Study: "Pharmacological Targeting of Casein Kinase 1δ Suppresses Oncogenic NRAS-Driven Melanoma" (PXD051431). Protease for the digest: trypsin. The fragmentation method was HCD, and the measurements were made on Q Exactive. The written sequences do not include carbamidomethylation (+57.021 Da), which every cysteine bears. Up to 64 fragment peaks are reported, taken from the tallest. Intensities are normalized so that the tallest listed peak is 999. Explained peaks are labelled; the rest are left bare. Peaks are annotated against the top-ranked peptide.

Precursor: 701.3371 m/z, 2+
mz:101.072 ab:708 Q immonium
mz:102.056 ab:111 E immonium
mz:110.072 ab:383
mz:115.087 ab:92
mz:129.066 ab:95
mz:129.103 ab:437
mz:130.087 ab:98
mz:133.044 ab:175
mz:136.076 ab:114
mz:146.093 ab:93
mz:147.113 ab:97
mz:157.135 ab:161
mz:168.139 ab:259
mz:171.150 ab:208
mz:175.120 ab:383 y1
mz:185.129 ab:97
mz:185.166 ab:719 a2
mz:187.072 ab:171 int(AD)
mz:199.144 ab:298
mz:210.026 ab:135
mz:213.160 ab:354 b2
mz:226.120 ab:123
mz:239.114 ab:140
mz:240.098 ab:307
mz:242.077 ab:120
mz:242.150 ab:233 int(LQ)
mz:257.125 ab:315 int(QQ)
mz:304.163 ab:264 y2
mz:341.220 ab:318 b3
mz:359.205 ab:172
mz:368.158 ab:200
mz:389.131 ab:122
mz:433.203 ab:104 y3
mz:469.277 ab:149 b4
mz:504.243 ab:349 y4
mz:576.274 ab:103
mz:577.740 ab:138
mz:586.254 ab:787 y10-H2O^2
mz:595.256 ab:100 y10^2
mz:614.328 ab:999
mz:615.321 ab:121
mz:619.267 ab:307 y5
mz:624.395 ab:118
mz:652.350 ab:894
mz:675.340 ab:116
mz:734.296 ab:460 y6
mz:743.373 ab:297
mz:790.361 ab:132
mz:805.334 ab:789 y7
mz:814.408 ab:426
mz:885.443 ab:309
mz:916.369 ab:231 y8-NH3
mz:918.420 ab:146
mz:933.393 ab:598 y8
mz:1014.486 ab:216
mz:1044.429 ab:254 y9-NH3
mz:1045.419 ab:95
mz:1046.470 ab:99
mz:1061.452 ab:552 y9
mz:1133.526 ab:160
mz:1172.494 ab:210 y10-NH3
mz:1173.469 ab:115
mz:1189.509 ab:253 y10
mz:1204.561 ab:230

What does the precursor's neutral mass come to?
The m/z less the proton mass (1.00728), all multiplied by 2, is 1400.660 Da.

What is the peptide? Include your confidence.
VLQQQADDAEER [0.99]

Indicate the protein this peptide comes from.
Isoform 2 of Tropomyosin alpha-3 chain (TPM3, P06753-2), residues 16 to 27; it is shared, with other genes numbering 1.

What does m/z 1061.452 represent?
The ion at m/z 1061.452 is y9, corresponding to the last 9 residues (QQADDAEER), charge 1+.